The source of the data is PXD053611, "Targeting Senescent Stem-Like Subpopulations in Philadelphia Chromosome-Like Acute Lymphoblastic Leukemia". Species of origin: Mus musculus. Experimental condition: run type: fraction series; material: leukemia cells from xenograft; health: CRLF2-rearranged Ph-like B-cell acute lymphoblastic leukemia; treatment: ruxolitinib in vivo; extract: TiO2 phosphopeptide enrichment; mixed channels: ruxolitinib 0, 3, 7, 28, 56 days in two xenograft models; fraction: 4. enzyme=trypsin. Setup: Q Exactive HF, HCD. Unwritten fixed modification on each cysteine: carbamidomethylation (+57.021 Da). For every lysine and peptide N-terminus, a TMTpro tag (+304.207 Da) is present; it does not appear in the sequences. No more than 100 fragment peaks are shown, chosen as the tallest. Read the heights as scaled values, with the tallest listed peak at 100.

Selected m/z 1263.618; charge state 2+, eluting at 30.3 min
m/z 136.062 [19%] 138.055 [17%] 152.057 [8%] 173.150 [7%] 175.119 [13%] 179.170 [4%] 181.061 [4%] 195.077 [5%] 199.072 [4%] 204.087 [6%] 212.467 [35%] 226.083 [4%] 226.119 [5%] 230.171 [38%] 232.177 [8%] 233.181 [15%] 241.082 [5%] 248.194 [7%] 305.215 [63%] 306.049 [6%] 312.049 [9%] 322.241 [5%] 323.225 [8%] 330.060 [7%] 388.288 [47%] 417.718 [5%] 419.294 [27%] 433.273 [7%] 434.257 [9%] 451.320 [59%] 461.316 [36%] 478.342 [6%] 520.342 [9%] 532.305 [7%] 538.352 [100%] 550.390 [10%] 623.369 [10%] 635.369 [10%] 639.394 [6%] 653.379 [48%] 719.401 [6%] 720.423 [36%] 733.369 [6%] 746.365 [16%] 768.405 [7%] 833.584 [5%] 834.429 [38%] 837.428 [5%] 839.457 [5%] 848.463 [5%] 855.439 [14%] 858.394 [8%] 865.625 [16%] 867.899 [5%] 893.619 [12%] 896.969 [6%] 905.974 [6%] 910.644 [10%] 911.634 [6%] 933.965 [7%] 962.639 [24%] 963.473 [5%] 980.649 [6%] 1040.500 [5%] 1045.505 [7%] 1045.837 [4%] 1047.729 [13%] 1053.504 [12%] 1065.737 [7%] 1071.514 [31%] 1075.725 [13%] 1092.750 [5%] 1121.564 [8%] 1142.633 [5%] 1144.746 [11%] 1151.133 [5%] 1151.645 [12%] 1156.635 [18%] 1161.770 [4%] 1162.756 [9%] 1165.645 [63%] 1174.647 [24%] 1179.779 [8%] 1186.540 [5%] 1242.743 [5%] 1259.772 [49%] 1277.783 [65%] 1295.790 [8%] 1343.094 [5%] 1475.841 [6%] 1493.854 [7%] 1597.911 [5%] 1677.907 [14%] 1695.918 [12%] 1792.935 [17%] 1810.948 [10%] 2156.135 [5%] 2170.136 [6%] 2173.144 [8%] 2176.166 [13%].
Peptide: RKSLS[Phospho]DS[Phospho]ESDDSK, 65%; or RKSLS[Phospho]DSES[Phospho]DDSK, 15%; or RKS[Phospho]LSDS[Phospho]ESDDSK, 15%
Same sequence; the site is what is uncertain.
Protein: Chromobox protein homolog 3 (Cbx3, P23198)
Protein positions: 91-103
Species: Mus musculus
Measured neutral mass: 2525.221 Da
Matched peaks for the first candidate:
305.215: whole tag
451.320: y1
461.316: b1
520.342: y2-H2O
538.352: y2
635.369: y3-H2O
639.394: b6-H3PO4(2+)
653.379: y3
768.405: y4
837.428: y5-H2O
855.439: y5
865.625: a2
893.619: b2
962.639: b3-H2O
980.649: b3
1053.504: y7-H3PO4
1075.725: b4-H2O
1162.756: b5-H3PO4
1277.783: b6-H3PO4